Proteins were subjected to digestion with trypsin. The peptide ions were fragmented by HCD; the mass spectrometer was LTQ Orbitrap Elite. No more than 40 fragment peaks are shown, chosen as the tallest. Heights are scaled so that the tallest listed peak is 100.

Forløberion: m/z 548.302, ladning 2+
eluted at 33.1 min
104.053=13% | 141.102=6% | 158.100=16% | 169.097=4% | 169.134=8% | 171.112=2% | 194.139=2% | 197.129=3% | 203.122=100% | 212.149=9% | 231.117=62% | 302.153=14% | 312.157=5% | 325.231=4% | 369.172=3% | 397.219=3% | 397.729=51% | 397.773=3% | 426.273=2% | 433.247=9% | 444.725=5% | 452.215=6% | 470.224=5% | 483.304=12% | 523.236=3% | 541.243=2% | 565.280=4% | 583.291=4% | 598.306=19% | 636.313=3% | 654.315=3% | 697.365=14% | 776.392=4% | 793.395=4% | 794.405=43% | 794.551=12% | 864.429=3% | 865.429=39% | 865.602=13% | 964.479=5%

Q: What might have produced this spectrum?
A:
- MVAPVDGTIGK[+8.0142] (confidence 99%)

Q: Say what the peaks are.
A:
- 203.122: a2
- 231.117: b2
- 397.729: y8 2+
- 302.153: b3
- 104.053: Imm-M
- 483.304: y5
- 433.247: y9 2+
- 212.149: y2
- 169.134: internal PV-CO
- 141.102: internal AP-CO
- 312.157: internal PVD
- 470.224: internal PVDGT
- 169.097: internal AP
- 325.231: y3
- 197.129: internal PV
- 369.172: internal PVDG
- 171.112: internal VA
- 194.139: y2-H2O